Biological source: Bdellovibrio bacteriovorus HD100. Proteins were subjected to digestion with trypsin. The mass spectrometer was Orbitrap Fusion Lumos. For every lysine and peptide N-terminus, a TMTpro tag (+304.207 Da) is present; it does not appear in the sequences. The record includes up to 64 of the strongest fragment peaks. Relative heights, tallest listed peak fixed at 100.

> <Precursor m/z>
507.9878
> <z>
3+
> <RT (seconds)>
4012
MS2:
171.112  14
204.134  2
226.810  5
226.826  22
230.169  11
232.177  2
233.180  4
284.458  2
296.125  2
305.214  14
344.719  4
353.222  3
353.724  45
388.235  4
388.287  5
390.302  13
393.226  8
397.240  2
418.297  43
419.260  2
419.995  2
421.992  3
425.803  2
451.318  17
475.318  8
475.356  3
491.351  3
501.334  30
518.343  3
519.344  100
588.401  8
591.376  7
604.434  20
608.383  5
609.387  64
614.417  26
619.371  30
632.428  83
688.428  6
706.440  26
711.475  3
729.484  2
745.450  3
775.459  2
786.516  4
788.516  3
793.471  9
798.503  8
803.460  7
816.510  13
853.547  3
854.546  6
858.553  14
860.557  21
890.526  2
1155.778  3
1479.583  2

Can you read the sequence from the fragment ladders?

The precursor ion (m/z 507.9878, charge 3+) has a neutral mass of 1520.942 Da.

The y ladder begins at 19.018 (water plus a proton) and is read from the C-terminus:
y1 451.318: +432.300 = K(+304.21)
y3 609.387: +158.069 = a gap (could be A + S, or G + T, in either order)
y4 706.440: +97.053 = P
y5 793.471: +87.031 = S
y6 890.526: +97.055 = P
The last y ion falls 631.42 short of MH+, which corresponds to a gap (residues unknown)

From the N-terminus, the b series, with one proton (1.007) as its origin:
b1 418.297: +417.290 = L/I with the terminal +304.21
b2 519.344: +101.047 = T
b3 632.428: +113.084 = L/I
b4 729.484: +97.056 = P
b5 816.510: +87.026 = S

The steps fix LTLPSP<158.069>K, where a mass stands for residues that they leave open. L = Leu or Ile.

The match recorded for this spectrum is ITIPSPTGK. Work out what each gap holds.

TG weighs 158.069, for the gap of 158.069.
Its calculated mass is 1520.942 Da, and the precursor gives 1520.942.

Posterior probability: 99%
Explained peaks: intact tag (305.214) | y4-H2O^2 (344.719) | y4^2 (353.724) | y5-H2O^2 (388.235) | a1 (390.302) | y5^2 (397.240) | b1 (418.297) | y1 (451.318) | a2 (491.351) | b2-H2O (501.334) | b2 (519.344) | y3-H2O (591.376) | a3 (604.434) | y3 (609.387) | b3-H2O (614.417) | b3 (632.428) | y4-H2O (688.428) | y4 (706.440) | b4-H2O (711.475) | b4 (729.484) | y5-H2O (775.459) | a5 (788.516) | y5 (793.471) | b5-H2O (798.503) | b5 (816.510) | y6 (890.526)